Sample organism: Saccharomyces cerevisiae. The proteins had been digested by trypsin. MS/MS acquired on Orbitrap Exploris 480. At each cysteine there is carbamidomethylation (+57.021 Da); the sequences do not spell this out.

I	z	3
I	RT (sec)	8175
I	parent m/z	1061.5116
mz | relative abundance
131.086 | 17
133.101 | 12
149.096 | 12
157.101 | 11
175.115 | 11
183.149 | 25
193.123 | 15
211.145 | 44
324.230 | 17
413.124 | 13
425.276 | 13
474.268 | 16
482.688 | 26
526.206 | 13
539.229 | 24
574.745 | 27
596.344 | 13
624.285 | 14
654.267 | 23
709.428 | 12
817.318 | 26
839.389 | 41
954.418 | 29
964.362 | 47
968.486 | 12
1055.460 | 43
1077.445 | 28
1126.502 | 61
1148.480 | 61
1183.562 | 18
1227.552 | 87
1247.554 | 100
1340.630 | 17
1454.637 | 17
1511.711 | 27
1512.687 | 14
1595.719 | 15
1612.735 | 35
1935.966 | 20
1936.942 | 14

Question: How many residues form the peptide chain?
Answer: Residue count: 28.

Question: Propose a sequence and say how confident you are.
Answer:
1. DHCIQYM[Oxidation]IAVPLITGNLTATDYSDEVAR - confident, 99%

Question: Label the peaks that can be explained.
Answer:
ion	m/z
internal-PL-CO	183.149
internal-PL	211.145
internal-PLI	324.230
b3	413.124
internal-PLIT	425.276
y4	474.268
b7++	482.688
b4	526.206
b8++	539.229
b9++	574.745
internal-PLITGN	596.344
b10++	624.285
b5	654.267
b6	817.318
y7	839.389
y8	954.418
b7	964.362
y18++	968.486
y9	1055.460
b8	1077.445
y10	1126.502
b9	1148.480
b10-CH4SO	1183.562
y11	1227.552
b10	1247.554
y12	1340.630
y14	1511.711
y15-NH3	1595.719
y15	1612.735
y18	1935.966

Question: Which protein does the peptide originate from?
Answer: Probable 2-methylcitrate dehydratase (PDH1, Q12428), residues 376 to 403.